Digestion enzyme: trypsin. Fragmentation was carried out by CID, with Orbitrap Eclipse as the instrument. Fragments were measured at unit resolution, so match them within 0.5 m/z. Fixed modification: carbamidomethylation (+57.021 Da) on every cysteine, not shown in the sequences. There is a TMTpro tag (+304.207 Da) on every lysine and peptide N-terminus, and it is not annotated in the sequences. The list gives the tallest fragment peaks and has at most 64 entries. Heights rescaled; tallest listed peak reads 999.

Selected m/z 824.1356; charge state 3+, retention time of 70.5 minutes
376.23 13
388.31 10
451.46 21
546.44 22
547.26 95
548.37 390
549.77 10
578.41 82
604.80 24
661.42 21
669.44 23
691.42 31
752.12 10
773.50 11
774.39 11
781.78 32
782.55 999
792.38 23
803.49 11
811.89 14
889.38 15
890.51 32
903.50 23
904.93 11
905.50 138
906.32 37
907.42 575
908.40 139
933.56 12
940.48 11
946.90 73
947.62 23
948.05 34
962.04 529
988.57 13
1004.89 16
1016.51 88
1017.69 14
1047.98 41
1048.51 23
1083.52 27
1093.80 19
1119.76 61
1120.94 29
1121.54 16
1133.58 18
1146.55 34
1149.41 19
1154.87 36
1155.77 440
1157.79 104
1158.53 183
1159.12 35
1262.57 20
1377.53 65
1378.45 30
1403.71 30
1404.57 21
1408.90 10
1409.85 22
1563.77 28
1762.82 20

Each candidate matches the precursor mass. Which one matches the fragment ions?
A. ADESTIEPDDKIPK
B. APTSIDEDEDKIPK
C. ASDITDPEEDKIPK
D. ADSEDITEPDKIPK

The answer is C. Per candidate, the matched b and y ions number 12 for A, 16 for B, 23 for C and 14 for D.

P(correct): 0.99
Peak annotations: y1 at 451.46, y2 at 548.37, y3 at 661.42, y4 at 1093.80, y4++ at 547.26, y5++ at 604.80, y6++ at 669.44, y8++ at 782.55, y10++ at 890.51, y11++ at 946.90, y13++ at 1047.98, b1 at 376.23, b3 at 578.41, b4 at 691.42, b5 at 792.38, b6 at 907.42, b8 at 1133.58, b9 at 1262.57, b10 at 1377.53, b11++ at 905.50, b12++ at 962.04, b6 iso1 at 908.40, b10 iso1 at 1378.45